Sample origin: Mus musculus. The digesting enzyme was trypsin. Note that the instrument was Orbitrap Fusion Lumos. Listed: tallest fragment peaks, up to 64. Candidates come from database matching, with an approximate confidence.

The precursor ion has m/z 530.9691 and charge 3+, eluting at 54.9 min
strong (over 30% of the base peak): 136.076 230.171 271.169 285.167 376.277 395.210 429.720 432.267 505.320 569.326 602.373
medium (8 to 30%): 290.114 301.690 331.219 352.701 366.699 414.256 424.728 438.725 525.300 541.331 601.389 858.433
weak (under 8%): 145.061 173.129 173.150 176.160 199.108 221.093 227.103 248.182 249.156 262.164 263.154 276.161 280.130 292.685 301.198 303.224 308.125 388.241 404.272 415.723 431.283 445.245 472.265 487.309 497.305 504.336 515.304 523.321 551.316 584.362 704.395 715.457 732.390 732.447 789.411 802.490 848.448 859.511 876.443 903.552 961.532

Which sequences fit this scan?
1. [TMT6plex]-TTHYGSLPQ[Deamidated]K[TMT6plex] | 0.98

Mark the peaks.
136.076 [Imm-Y], 145.061 [internal GS], 199.108 [internal PQ[Deamidated]-CO], 221.093 [internal YG], 227.103 [internal PQ[Deamidated]], 230.171 [tag ion], 276.161 [b(3)-H2O 2+], 285.167 [b(3) 2+], 290.114 [internal YGS-H2O], 301.690 [y(3) 2+], 303.224 [a(1)], 308.125 [internal YGS], 331.219 [b(1)], 366.699 [b(4) 2+], 376.277 [y(1)], 395.210 [b(5) 2+], 404.272 [a(2)], 414.256 [b(2)-H2O], 429.720 [b(6)-H2O 2+], 432.267 [b(2)], 438.725 [b(6) 2+], 487.309 [y(2)-H2O], 505.320 [y(2)], 541.331 [a(3)], 551.316 [b(3)-H2O], 569.326 [b(3)], 584.362 [y(3)-H2O], 602.373 [y(3)], 704.395 [a(4)], 715.457 [y(4)], 732.390 [b(4)], 789.411 [b(5)], 802.490 [y(5)], 848.448 [a(6)], 858.433 [b(6)-H2O], 859.511 [y(6)], 876.443 [b(6)]

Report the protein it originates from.
Myelin basic protein (Mbp, P04370), residues 196 to 205.